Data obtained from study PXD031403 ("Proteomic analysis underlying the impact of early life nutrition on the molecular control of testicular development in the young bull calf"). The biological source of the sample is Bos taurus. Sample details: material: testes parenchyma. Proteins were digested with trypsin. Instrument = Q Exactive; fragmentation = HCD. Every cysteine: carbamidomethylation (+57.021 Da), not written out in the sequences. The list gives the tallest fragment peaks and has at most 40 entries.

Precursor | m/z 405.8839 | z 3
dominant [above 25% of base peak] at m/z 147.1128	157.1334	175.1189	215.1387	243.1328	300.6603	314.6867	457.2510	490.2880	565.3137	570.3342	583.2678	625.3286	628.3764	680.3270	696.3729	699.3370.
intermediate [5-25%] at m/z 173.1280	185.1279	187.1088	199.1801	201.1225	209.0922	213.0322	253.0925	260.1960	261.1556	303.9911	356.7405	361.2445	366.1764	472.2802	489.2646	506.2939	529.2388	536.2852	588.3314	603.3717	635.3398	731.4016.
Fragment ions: 147.1128 y1; 489.2646 y4; 261.1556 y2; 366.1764 b3; 529.2388 b4; 588.3314 y5; 201.1225 a2
Leading candidate: IDHYVVEVNK (prob. 0.99)
Modified residues: none
Molecular formula: C55H86N14O17
Calculated monoisotopic mass: 1214.6295 Da
Error: +0.3 ppm
Matched intensity: 14%
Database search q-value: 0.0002
Species: Bos taurus